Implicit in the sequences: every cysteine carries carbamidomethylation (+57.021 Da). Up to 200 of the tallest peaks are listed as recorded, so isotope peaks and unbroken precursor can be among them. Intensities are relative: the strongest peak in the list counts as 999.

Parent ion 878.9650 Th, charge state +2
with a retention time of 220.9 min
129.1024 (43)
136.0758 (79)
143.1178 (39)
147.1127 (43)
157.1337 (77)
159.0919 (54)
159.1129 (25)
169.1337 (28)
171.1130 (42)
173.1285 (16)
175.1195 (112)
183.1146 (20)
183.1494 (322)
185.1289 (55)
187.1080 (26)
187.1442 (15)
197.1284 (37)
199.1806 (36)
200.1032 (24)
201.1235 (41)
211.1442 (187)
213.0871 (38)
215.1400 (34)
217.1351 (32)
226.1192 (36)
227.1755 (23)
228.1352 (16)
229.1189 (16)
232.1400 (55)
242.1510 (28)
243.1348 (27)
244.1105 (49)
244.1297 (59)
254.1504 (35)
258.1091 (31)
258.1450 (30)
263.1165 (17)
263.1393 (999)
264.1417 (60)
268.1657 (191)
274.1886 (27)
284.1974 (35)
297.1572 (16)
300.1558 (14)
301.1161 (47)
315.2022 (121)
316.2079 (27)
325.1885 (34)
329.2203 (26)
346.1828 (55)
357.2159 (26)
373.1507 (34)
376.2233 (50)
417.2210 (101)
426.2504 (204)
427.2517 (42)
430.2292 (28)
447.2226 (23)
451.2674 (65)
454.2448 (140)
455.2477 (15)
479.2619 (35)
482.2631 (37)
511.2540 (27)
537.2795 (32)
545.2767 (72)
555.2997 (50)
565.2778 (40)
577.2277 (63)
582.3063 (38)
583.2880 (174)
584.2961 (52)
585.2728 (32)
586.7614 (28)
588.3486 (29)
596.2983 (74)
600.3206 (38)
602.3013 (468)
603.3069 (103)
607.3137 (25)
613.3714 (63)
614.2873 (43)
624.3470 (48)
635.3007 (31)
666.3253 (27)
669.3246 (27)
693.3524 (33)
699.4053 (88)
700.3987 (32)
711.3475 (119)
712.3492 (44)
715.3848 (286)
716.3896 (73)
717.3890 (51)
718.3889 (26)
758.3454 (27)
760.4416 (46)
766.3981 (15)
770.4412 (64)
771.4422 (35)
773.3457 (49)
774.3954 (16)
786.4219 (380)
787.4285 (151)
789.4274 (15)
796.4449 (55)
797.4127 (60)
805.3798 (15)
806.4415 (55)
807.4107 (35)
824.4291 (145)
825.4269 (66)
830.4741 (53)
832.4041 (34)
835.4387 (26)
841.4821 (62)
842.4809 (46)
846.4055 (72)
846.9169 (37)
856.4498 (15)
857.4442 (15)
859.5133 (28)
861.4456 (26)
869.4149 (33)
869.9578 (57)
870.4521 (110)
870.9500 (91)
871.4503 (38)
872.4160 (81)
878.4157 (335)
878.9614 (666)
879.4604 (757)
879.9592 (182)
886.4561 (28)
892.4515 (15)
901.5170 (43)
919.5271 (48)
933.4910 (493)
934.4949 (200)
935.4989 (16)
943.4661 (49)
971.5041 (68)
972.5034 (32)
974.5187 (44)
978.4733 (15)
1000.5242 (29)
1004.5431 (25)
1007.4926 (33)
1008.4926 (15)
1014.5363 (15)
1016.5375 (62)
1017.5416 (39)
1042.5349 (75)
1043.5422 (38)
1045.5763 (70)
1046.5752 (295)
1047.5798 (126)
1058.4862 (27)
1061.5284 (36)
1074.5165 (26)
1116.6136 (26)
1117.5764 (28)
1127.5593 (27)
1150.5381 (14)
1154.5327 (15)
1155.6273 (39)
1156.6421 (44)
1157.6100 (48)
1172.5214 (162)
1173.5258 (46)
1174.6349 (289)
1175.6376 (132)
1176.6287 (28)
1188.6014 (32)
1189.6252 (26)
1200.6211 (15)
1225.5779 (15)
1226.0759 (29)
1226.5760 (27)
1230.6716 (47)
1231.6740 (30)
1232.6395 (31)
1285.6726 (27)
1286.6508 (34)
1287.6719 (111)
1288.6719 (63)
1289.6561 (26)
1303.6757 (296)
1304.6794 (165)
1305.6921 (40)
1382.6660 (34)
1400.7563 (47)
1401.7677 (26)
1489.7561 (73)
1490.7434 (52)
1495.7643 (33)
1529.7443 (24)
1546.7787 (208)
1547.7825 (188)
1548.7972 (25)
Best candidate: PLGWEQLFALGQANGR
Chance of being right: 99%
Competing matches: nothing close
PTMs: none; Calculated monoisotopic mass: 1755.9057 Da; Precursor mass error: +5.6 ppm; Intensity explained: 59%; Backbone bonds with an ion: 14 of 15; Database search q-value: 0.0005
Interpreted peaks: 879.4604 = precursor++ isotope, 878.9614 = precursor++, 933.4910 = y9, 602.3013 = y6, 786.4219 = y8, 183.1494 = a2, 1303.6757 = y12, 1046.5752 = y10, 1174.6349 = y11, 715.3848 = y7, 1546.7787 = y14, 426.2504 = a4, 934.4949 = y9 isotope, 268.1657 = b3, 1547.7825 = y14 isotope, 211.1442 = b2, 879.9592 = precursor++ 2nd isotope, 583.2880 = b5, 1304.6794 = y12 isotope, 787.4285 = y8 isotope, 824.4291 = b7, 454.2448 = b4, 1175.6376 = y11 isotope, 1047.5798 = y10 isotope, 711.3475 = b6, 175.1195 = y1, 870.4521 = precursor-NH3++, 603.3069 = y6 isotope, 417.2210 = y4, 870.9500 = precursor-NH3++ isotope, 157.1337 = int(AL-CO), 1042.5349 = b9, 716.3896 = y7 isotope, 1489.7561 = y13, 545.2767 = y5, 971.5041 = b8, 825.4269 = b7 isotope, 869.9578 = precursor-H2O++, 346.1828 = y3, 185.1289 = int(AL), 232.1400 = y2, 159.0919 = immonium W, 584.2961 = b5 isotope, 717.3890 = y7 2nd isotope, 244.1105 = int(GW), 1157.6100 = y11-NH3, 712.3492 = b6 isotope, 171.1130 = int(LG), 427.2517 = a4 isotope, 565.2778 = b5-H2O, 1305.6921 = y12 2nd isotope, 143.1178 = int(LG-CO), 1155.6273 = b10, 1043.5422 = b9 isotope, 871.4503 = precursor-NH3++ 2nd isotope, 807.4107 = b7-NH3, 373.1507 = int(GWE), 1286.6508 = y12-NH3, 585.2728 = y6-NH3, 972.5034 = b8 isotope, 258.1091 = int(EQ), 242.1510 = int(QL), 1285.6726 = y12-H2O, 718.3889 = y7 3rd isotope, 1548.7972 = y14 2nd isotope, 200.1032 = int(QA), 1529.7443 = y14-NH3, 935.4989 = y9 2nd isotope, 1014.5363 = a9, 455.2477 = b4 isotope

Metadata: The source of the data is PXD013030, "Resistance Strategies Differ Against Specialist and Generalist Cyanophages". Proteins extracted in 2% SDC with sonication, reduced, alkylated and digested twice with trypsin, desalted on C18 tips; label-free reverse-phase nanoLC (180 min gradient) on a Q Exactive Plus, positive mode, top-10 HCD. Recorded for this sample: organism: Synechococcus; treatment: cyanophage infection. Proteins were cut into peptides with trypsin. The peptide ions were fragmented by HCD.